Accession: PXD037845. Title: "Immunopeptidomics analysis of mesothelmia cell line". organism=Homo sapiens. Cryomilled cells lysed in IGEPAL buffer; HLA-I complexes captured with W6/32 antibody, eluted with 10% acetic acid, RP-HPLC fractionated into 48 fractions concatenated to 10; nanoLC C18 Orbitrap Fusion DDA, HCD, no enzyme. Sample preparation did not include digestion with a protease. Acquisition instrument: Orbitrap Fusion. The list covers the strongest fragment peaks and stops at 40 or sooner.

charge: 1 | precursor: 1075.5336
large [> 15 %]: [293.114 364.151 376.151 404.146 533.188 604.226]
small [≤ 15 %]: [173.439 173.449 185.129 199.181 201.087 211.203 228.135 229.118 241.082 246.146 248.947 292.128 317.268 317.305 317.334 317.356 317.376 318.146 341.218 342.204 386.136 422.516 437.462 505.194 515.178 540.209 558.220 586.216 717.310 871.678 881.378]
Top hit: (pyro)-QEYEALLNI
Estimated probability: 99%
Monoisotopic mass: 1074.5233 Da
Error: +2.8 ppm
Matched intensity: 88%
Bond coverage: 6 of 8
Taxon: Homo sapiens
Neutral mass: 1074.526 Da
Residues whose order the peaks leave open: Q1-E2, N8-I9
Fragment ions:
185.129 → int(AL)
201.087 → int(EA)
228.135 → y2-H2O+
241.082 → b2+
246.146 → y2+
293.114 → int(EY)
341.218 → y3-H2O+
364.151 → int(YEA)
376.151 → a3+
404.146 → b3+
505.194 → a4+
515.178 → b4-H2O+
533.188 → b4+
586.216 → b5-H2O+
604.226 → b5+
717.310 → b6+